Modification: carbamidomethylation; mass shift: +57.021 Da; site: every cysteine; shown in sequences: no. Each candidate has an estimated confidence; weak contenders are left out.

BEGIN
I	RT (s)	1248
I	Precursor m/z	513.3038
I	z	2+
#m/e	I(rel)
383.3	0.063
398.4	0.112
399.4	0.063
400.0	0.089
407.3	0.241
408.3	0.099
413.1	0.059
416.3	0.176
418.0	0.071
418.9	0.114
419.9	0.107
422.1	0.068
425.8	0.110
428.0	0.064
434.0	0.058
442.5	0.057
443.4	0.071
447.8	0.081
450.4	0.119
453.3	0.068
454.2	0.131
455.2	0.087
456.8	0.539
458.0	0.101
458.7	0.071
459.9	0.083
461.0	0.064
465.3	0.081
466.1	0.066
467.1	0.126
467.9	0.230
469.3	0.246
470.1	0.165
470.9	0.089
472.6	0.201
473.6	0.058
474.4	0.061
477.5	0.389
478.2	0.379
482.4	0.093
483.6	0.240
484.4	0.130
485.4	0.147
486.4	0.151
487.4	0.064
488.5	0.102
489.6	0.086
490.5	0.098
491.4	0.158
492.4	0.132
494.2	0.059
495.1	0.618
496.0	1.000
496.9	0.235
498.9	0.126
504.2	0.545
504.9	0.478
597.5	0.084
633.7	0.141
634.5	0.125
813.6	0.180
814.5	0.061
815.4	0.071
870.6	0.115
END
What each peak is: [(383.3, "y3+ +KVH"), (597.5, "y5+ +LT"), (813.6, "y7+ +TD"), (456.8, "y8++ +V"), (870.6, "b8+"), (504.2, "precursor-H2O++"), (814.5, "y7+ 13C")]
Top hit: LVTDLTKVH (confidence 98%)
PTMs: none
Mass error: +1.3 ppm
Matched intensity: 15%
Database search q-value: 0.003
Specificity: one end was not made by the enzyme
Stretches of unproven order: T3-D4, L5-T6, K7-V8

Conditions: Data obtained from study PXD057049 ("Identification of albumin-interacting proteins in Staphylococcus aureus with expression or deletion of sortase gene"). The sample was obtained from Staphylococcus aureus. The sample: genotype: srtA deletion; treatment: albumin bait; extract: albumin pull-down. Protein digestion was performed with trypsin. The mass spectrometer used was LTQ Orbitrap Elite, with CID as the fragmentation method. Fragment m/z values are accurate only to about 0.5.